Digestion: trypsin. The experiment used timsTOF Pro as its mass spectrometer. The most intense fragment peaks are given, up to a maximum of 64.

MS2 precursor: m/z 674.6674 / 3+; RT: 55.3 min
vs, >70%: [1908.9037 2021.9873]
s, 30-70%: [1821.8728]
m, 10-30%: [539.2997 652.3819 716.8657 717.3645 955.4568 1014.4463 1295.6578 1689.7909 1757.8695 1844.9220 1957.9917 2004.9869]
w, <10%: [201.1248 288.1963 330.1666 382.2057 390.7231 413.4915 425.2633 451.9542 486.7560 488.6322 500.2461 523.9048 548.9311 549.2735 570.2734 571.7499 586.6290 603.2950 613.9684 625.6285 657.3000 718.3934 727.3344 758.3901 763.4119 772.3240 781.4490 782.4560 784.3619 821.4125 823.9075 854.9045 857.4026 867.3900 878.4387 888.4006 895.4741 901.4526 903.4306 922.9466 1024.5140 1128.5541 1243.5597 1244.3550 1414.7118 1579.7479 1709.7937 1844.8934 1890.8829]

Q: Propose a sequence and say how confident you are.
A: ISIEM[+15.9949]HGTLEDQLNHLR, 99%

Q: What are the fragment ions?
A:
201.1248 b2
288.1963 y2
382.2057 y6-NH3^2
390.7231 y6^2
425.2633 y3
539.2997 y4
652.3819 y5
716.8657 y12^2
717.3645 y12^2 isotope
727.3344 b6
763.4119 y6-NH3
784.3619 b7
821.4125 b8-CH4SO
854.9045 y14^2
867.3900 b8-H2O
878.4387 y7-NH3
895.4741 y7
1024.5140 y8
1295.6578 y11
1414.7118 y12-H2O
1579.7479 y13
1757.8695 y15-CH4SO
1821.8728 y15
1890.8829 y16-H2O
1908.9037 y16
2021.9873 p

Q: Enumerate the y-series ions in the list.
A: y2, y3, y4, y5, y6, y7, y8, y11, y12, y13, y14, y15 and y16.

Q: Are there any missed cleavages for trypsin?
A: No site was missed.